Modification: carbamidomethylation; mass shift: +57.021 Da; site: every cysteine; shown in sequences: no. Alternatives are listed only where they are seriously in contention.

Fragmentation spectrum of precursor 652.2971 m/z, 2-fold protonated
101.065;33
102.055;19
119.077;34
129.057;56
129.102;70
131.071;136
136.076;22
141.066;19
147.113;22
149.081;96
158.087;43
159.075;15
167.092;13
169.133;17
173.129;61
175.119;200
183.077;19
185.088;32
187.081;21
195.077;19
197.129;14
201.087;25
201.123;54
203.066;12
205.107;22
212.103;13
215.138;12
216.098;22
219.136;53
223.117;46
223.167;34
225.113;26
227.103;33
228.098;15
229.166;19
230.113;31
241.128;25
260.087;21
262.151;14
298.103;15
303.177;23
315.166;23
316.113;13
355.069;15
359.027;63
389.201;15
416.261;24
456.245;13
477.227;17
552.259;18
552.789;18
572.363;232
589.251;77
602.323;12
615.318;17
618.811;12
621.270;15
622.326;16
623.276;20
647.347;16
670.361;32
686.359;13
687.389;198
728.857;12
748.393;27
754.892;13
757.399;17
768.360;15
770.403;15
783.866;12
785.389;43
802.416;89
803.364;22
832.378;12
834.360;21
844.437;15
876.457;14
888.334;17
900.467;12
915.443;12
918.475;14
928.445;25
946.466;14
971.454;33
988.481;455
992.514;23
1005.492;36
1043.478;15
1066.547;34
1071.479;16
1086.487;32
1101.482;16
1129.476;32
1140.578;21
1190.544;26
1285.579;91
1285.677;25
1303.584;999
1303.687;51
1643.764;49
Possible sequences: {"[Acetyl]-ASDGEDDRIQR": 0.99}
Mods: acetylation on the N-terminus
Theoretical neutral mass: 1302.5800 Da
Explained intensity: 55%
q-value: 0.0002
From protein: H/ACA ribonucleoprotein complex subunit 2 (LOC112286644, A0A2K1K4N0)
Position in protein: 2-12
Measured neutral mass: 1302.580 Da
Assigned peaks: y1 +R 175.119, y2 +Q 303.177, y3 +I 416.261, y4 +R 572.363, y5 +D 687.389, y6 +D 802.416, y8 +GE 988.481, y9^2+ +D 552.259, y10 +S 1190.544, b2 +[Acetyl]-AS 201.087, b3 +D 316.113, b8 888.334, b10 +IQ 1129.476, y5-NH3 670.361, y6-NH3 785.389, y8-NH3 971.454, y9-NH3 1086.487, b2-H2O 183.077, b3-H2O 298.103, a10 1101.482, parent 1303.584, internal SDG 260.087, Imm-E 102.055

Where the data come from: Sample conditions: organism: Physcomitrella patens. The proteins underwent trypsin digestion. Instrument = Q Exactive.